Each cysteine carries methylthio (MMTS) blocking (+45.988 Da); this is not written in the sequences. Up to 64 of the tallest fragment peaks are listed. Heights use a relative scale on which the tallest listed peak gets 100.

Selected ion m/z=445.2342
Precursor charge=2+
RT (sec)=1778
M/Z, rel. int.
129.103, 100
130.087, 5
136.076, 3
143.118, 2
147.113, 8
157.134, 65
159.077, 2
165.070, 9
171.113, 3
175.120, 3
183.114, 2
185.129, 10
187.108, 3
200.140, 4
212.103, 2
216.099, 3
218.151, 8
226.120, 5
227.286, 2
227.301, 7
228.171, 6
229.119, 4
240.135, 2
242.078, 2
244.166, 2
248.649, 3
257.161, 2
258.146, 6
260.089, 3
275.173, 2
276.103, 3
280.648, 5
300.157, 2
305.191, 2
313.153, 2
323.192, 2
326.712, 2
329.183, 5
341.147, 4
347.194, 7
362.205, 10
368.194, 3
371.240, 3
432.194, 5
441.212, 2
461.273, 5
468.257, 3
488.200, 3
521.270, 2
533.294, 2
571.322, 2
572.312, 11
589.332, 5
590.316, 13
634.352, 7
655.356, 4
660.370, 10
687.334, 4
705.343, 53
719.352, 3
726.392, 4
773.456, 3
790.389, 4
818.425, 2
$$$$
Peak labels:
mz,ion
147.11,y1
218.15,y2
347.19,y3
533.29,y5
590.32,y6
705.34,y7
818.43,y8
185.13,b2
300.16,b3
129.10,y1-H2O
130.09,y1-NH3
200.14,y2-H2O
329.18,y3-H2O
258.15,y5-H2O++
687.33,y7-H2O
157.13,a2
187.11,internal SV
229.12,internal ID
242.08,internal DGS-H2O
260.09,internal DGS
Potential peptides:
1. AIDGSVEAK	high
Calculated mass: 888.4553 Da
Precursor mass error: -1.6 ppm
Bonds covered: 7 of 8
Neutral mass: 888.454 Da

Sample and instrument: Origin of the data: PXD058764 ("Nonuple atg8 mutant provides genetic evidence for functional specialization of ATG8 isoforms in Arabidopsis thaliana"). This one is from Arabidopsis thaliana. Sample details: strain: Col-0; material: seedlings, 7-day-old; extract: streptavidin pull-down of biotinylated proteins, on-bead trypsin digest. Enzymatic digestion was performed using trypsin. Setup: Orbitrap Exploris 480, HCD.